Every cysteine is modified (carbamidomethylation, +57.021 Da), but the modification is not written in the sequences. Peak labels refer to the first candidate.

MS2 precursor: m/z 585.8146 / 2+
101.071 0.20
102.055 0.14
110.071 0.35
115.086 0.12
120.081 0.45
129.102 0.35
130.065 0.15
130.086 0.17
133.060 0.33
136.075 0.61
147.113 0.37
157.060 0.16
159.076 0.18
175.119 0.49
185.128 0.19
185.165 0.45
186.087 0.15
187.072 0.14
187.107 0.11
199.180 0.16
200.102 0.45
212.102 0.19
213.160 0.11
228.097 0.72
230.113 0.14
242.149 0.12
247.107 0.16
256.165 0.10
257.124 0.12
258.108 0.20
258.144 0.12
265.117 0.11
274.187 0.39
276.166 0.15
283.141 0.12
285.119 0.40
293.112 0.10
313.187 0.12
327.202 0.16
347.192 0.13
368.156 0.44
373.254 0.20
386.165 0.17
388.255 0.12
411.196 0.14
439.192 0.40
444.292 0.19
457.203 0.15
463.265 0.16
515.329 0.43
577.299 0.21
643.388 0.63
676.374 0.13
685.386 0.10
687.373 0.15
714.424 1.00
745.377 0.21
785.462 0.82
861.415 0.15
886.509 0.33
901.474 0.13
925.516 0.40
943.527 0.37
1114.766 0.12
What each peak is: Imm-Q (101.071), b(2) (157.060), internal-GT (159.076), y(1) (175.119), a(3) (200.102), internal-AGT-H2O (212.102), b(3) (228.097), internal-AGT (230.113), internal-AAV (242.149), a(4) (257.124), y(2) (274.187), b(4) (285.119), b(5)-H2O (368.156), y(3) (373.254), b(5) (386.165), b(6)-H2O (439.192), y(4) (444.292), b(6) (457.203), y(10)-H2O++ (463.265), y(5) (515.329), prec-NH3++ (577.299), y(6) (643.388), y(7) (714.424), y(8) (785.462), y(9) (886.509), y(10)-H2O (925.516), y(10) (943.527)
Candidate: (+27.99)-GAAGTAAQAAVVR
Match confidence: fairly high
Mods: formylation on the N-terminus
Chemical formula: C48H83N17O17
Calculated monoisotopic mass: 1169.6153 Da
Precursor error: -0.5 ppm
Share of listed intensity explained: 57%
Bond coverage: 11 of 12
From protein: ESAT-6-like protein EsxB (esxB, P9WNK5)
Location: 45-57
Order not shown by the fragments: G1-A2

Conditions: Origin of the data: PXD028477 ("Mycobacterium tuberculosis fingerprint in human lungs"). Species listed for the study: Homo sapiens and Mycobacterium tuberculosis H37Rv. Recorded for this sample: material: exhaled breath condensate; extract: total protein, trypsin digest. The proteins had been digested by trypsin. Recorded on Q Exactive HF-X.